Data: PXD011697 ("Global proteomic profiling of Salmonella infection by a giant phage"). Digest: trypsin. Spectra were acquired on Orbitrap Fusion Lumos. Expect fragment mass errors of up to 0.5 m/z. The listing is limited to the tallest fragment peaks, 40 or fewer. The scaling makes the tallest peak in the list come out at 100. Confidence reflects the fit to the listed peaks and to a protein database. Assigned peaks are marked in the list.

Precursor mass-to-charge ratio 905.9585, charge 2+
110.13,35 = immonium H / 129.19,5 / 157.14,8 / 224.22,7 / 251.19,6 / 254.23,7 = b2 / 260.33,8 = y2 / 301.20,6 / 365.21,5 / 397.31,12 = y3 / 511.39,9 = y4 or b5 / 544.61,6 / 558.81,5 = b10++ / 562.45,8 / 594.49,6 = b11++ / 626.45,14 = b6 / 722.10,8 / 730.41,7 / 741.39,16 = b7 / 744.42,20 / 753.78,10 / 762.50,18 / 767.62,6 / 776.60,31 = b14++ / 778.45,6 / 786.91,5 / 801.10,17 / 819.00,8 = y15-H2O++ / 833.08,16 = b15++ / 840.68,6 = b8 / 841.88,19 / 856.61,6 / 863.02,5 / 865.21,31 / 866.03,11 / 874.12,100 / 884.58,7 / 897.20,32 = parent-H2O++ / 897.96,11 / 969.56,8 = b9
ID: RPVSADDVEM(ox)ALNHIK
Confidence: almost certain, 99%
Modified residues: oxidation on M10 | Precursor error: -1.0 ppm | Matched intensity: 39% | Backbone bonds with an ion: 10 of 15 | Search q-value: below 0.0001 | Precursor neutral mass: 1809.902 Da